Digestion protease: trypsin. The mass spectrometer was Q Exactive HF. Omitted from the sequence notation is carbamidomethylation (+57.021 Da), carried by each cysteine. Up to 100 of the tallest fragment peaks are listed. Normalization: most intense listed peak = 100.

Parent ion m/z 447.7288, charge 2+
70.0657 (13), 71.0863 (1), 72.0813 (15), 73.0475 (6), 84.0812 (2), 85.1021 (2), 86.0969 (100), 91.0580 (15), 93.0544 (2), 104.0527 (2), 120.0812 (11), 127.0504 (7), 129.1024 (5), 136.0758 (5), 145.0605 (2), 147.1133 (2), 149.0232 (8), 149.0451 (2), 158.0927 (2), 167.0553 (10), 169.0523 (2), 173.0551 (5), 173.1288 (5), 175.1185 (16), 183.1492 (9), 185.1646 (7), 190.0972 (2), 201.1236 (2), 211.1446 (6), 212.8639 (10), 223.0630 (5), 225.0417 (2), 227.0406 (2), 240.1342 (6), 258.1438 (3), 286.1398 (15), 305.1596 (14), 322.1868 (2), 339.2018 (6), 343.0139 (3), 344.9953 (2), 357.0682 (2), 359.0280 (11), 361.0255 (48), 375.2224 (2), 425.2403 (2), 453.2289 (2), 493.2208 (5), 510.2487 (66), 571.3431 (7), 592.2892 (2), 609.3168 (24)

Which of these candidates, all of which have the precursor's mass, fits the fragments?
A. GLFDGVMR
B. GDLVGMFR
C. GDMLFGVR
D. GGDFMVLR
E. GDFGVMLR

Answer: B

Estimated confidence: confident, 99%
Peaks accounted for:
Imm-L/I: 86.0969
y4+: 510.2487
y5+: 609.3168
y1+: 175.1185
Imm-V: 72.0813
b3+: 286.1398
y5++: 305.1596
Imm-F: 120.0812
b2+: 173.0551
y4-NH3+: 493.2208
a3+: 258.1438
y3+: 453.2289
Imm-M: 104.0527
y1-NH3+: 158.0927
a2+: 145.0605
y2+: 322.1868
y5-NH3+: 592.2892